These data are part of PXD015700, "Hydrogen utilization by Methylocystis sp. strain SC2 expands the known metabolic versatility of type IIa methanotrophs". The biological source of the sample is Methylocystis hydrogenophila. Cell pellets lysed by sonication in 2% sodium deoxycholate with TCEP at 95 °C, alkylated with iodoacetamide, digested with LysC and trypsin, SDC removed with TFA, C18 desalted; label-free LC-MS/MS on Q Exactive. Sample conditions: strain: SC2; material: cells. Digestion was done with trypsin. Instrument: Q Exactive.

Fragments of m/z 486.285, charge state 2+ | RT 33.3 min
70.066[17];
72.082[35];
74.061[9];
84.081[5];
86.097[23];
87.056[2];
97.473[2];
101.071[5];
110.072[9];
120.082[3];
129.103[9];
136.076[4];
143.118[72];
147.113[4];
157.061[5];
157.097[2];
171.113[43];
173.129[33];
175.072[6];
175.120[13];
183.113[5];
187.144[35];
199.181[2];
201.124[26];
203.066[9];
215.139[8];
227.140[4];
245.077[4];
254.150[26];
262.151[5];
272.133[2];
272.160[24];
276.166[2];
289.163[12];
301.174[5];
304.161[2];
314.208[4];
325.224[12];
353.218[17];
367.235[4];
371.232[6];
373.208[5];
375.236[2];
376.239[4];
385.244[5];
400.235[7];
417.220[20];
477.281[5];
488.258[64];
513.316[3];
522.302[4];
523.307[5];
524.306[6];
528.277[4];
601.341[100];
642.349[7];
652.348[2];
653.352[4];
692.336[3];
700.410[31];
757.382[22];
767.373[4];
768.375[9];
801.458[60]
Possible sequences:
1) AVTVLAQGGR | 99%
Formula: C41H74N14O13; Calculated mass: 970.5560 Da; Matched intensity: 72%; Bonds covered: 7 of 9; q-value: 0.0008; Neutral mass: 970.555 Da; Stretches of unproven order: A1-V2
Peak labels:
ion	m/z
y6	601.341
a2	143.118
y5	488.258
y8	801.458
b2	171.113
immonium V	72.082
int(VT-CO)	173.129
y7	700.410
b3-H2O	254.150
int(VT)	201.124
b3	272.160
immonium L/I	86.097
y4	417.220
b4-H2O	353.218
y1	175.120
y3	289.163
immonium T	74.061
b4	371.232
int(VT-H2O)	183.113
immonium Q	101.071
int(TVLA)	385.244
y6(2+)	301.174
prec-H2O(2+)	477.281
int(TVL)	314.208
y3-NH3	272.133